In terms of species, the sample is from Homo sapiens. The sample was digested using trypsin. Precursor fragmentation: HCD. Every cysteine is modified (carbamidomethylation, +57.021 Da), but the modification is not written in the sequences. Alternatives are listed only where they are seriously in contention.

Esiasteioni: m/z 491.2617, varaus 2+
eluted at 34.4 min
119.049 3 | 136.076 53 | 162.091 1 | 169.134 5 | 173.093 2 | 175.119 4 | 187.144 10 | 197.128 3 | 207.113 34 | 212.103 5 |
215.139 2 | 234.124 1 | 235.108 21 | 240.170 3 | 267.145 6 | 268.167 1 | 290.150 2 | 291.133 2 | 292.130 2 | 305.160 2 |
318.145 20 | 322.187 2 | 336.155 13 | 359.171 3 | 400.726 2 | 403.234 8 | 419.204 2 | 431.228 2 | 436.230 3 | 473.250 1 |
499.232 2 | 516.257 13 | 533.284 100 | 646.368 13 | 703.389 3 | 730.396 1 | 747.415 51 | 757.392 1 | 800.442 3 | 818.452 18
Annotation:
* 175.119 = y1
* 322.187 = y2
* 436.230 = y3
* 533.284 = y4
* 267.145 = y4 2+
* 646.368 = y5
* 747.415 = y6
* 818.452 = y7
* 235.108 = b2
* 336.155 = b3
* 305.160 = y2-NH3
* 419.204 = y3-NH3
* 516.257 = y4-NH3
* 800.442 = y7-H2O
* 400.726 = y7-H2O 2+
* 318.145 = b3-H2O
* 431.228 = b4-H2O
* 207.113 = a2
* 173.093 = internal AT
* 187.144 = internal TI-CO
* 197.128 = internal TI-H2O
* 212.103 = internal PN
* 215.139 = internal TI
* 359.171 = internal PNF
* 136.076 = imm Y
Best candidate: YATIPNFR, very high, 99%
Molecular formula: C46H68N12O12
Theoretical neutral mass: 980.5080 Da
Precursor mass error: +0.9 ppm
Explained intensity: 92%
Cleavages seen: 7 of 7
Source protein: Carboxypeptidase A6 (CPA6, Q8N4T0)
Neutral mass: 980.509 Da